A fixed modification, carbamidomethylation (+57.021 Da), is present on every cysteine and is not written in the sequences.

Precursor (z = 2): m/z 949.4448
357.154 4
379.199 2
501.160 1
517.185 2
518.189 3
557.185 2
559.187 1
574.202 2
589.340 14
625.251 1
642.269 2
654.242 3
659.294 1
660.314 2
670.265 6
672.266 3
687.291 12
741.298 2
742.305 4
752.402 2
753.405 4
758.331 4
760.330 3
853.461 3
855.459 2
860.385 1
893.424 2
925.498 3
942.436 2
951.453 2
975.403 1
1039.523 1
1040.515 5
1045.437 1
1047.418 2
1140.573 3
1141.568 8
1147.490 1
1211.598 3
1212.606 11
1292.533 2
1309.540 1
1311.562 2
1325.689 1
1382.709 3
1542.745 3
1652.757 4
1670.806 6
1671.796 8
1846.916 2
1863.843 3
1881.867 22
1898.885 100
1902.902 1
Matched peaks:
379.20 y3
589.34 y5
752.40 y6
853.46 y7
1039.52 y9
1140.57 y10
1211.60 y11
357.15 b3
517.19 b4
574.20 b5
687.29 b6
758.33 b7
1045.44 b10
1309.54 b12
1652.76 y15-NH3
557.19 b5-NH3
670.27 b6-NH3
741.30 b7-NH3
1292.53 b12-NH3
659.29 a6
Peptide call: NNQCGIATDATYPIMTK - firm, 99%
Mods: only the fixed ones | Molecular formula: C79H128N22O28S2 | Error: +2.1 ppm | Explained intensity: 25% | Backbone bonds with an ion: 10 of 16 | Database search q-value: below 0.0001 | Protein match: Cathepsin cysteine protease (AM587_10005419, A0A0W8BVF0) | Taxon: Phytophthora nicotianae | Order not shown by the fragments: N1-Q3, D9-A10, P13-I14, M15-K17

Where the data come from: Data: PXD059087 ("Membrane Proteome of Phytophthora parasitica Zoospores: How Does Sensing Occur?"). Sample organism: Phytophthora nicotianae. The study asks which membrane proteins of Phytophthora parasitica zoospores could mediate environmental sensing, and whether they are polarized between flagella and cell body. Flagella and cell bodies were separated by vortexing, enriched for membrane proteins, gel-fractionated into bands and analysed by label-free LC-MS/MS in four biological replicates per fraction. Recorded for this sample: material: zoospore flagella membrane fraction; time: zoospore stage; medium: V8 liquid medium, then 2% water agar for 7 days, zoospores released in water; extract: membrane-enriched (Mem-PER), SDS-PAGE gel band in-gel tryptic digest. The digest was prepared with trypsin. Tandem mass spectra were obtained on timsTOF Pro.